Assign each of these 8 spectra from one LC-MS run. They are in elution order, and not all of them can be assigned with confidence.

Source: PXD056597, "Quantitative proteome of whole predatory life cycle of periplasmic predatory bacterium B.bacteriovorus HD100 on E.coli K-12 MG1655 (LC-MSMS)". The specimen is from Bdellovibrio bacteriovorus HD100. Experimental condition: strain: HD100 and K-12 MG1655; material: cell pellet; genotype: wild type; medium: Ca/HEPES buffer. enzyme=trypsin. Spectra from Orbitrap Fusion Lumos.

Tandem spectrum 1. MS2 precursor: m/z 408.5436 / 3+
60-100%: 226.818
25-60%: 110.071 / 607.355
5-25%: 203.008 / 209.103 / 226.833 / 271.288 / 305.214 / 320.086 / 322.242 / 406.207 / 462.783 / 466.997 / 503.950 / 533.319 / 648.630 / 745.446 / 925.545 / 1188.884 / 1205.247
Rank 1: not identified

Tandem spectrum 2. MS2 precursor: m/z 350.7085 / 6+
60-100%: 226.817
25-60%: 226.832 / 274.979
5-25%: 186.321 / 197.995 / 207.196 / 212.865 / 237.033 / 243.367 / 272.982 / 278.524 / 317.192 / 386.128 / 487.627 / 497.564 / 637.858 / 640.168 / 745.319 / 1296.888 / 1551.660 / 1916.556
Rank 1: unassigned

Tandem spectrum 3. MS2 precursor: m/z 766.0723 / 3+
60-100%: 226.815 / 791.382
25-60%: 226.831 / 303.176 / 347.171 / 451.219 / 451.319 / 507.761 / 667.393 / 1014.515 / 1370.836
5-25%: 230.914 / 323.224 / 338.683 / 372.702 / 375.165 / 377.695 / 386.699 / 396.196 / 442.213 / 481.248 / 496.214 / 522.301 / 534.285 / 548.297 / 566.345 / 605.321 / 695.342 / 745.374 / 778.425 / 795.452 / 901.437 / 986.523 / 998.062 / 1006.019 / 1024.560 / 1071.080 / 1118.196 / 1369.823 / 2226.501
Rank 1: [TMTpro]-NEHSELPGGYIQTDK[TMTpro] 99%
Elemental formula: C88[13C]14H160N22[15N]4O33; Protein match: Acriflavin resistance protein (acrD, Q6MP63); Protein positions: 209-223; Organism: Bdellovibrio bacteriovorus
Marked peaks:
- y1 +K[TMTpro], 451.319
- y2 +D, 566.345
- y3 +T, 667.393
- y4 +Q, 795.452
- b2 +[TMTpro]-NE, 548.297
- b4(2+) +HS, 386.699
- b5 +E, 901.437
- b5(2+), 451.219
- b6 +L, 1014.515
- b6(2+), 507.761
- y4-17, 778.425
- b4-18(2+), 377.695
- b5-18(2+), 442.213
- a6, 986.523
- internal-PGGY, 375.165

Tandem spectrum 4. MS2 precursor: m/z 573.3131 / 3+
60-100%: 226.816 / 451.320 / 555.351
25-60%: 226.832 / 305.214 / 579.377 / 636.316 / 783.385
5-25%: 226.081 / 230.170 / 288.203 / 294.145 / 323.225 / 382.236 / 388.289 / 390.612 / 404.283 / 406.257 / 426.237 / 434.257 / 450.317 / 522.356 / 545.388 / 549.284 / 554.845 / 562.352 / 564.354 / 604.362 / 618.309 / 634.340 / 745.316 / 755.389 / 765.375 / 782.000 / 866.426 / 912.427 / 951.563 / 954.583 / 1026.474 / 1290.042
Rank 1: [TMTpro]-EDSFENLQK[TMTpro] 99%
Elemental formula: C63[13C]14H122N14[15N]4O25; Protein match: Thioredoxin domain-containing protein (Bd2764, Q6MJL1); Protein positions: 86-94; Organism: Bdellovibrio bacteriovorus
Marked peaks:
- y1 +K[TMTpro], 451.320
- y2 +Q, 579.377
- b1 +[TMTpro]-E, 434.257
- b2 +D, 549.284
- b3 +S, 636.316
- b4 +F, 783.385
- b5 +E, 912.427
- b6 +N, 1026.474
- y2-17, 562.352
- b3-18, 618.309
- b4-18, 765.375
- a4, 755.389
- intact tag, 305.214

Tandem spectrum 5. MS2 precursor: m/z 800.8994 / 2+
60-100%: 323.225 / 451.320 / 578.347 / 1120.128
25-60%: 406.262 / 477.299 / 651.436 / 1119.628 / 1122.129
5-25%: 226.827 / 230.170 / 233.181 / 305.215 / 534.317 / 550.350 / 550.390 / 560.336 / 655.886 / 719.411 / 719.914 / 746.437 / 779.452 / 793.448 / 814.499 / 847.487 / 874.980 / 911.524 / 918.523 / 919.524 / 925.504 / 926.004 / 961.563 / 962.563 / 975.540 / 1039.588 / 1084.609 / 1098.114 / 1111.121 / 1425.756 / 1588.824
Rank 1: unidentified

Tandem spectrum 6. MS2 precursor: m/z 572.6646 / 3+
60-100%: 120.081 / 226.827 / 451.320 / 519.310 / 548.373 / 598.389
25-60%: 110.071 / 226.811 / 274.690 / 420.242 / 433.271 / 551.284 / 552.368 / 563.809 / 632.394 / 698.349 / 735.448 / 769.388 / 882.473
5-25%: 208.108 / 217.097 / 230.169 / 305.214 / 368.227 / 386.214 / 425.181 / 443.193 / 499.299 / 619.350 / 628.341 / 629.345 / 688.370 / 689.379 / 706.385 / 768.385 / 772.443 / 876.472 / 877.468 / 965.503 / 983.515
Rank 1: unassigned
Seems to contain ions of: [TMTpro]-MDFALTHFK[TMTpro], 3+, precursor 573.32. Ions: y1 451.320, b2 551.284, y2 598.389, b3 698.349, y3 735.448, b4 769.388, b5 882.473, b6 983.515

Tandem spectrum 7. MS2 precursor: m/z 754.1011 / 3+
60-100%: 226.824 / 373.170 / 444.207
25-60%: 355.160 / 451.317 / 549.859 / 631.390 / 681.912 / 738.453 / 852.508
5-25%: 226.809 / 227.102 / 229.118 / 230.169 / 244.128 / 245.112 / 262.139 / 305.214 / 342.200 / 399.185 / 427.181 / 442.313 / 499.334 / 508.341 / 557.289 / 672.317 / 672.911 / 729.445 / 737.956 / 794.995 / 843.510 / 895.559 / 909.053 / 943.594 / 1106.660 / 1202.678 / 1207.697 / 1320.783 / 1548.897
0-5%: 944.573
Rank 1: unassigned

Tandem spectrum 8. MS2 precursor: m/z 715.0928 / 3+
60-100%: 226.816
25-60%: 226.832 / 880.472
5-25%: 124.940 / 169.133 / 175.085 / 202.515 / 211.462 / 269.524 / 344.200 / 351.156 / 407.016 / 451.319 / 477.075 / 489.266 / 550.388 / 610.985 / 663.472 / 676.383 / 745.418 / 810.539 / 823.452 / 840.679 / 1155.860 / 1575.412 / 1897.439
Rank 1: [TMTpro]-EEIFGPVASVFIVK[TMTpro] 99%
Elemental formula: C90[13C]14H165N17[15N]4O26; Protein match: Succinate-semialdehyde dehydrogenase (NADP+) (gabD, Q6MLS9); Protein positions: 350-363; Organism: Bdellovibrio bacteriovorus
Marked peaks:
- y1 +K[TMTpro], 451.319
- y2 +V, 550.388
- y3 +I, 663.472
- y4 +F, 810.539
- b3 +[TMTpro]-EEI, 676.383
- b4 +F, 823.452
- b5 +G, 880.472